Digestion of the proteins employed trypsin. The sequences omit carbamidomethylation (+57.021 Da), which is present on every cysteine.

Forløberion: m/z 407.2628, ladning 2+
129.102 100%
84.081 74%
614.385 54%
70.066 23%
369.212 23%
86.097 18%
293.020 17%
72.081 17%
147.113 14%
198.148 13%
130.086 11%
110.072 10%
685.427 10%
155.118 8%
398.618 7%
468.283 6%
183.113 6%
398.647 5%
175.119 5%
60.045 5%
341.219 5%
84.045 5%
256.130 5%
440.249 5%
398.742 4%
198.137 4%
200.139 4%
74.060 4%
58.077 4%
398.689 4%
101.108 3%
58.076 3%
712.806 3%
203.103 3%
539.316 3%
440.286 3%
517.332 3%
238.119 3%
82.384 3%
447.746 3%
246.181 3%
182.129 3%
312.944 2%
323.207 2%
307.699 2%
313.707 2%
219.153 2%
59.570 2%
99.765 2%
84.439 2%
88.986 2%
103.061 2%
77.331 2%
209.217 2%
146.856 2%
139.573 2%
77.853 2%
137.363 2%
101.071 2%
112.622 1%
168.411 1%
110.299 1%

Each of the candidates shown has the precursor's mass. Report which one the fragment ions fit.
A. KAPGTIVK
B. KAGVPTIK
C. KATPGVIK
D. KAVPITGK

It's A: KAPGTIVK. Matched ions (b and y): 7 for A, 5 for B, 5 for C and 5 for D.

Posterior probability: 0.99
Labelled peaks:
ion	m/z
y1+	147.113
y2+	246.181
y5+	517.332
y6+	614.385
y6++	307.699
y7+	685.427
b2+	200.139
y1-H2O+	129.102
y1-NH3+	130.086
b2-H2O+	182.129
b2-NH3+	183.113
a1+	101.108
PGT-H2O internal	238.119
PGT internal	256.130
PGTI internal	369.212
PGTIV internal	468.283
imm(P)	70.066
imm(V)	72.081
imm(T)	74.060
imm(K-NH3)	84.081
imm(L/I)	86.097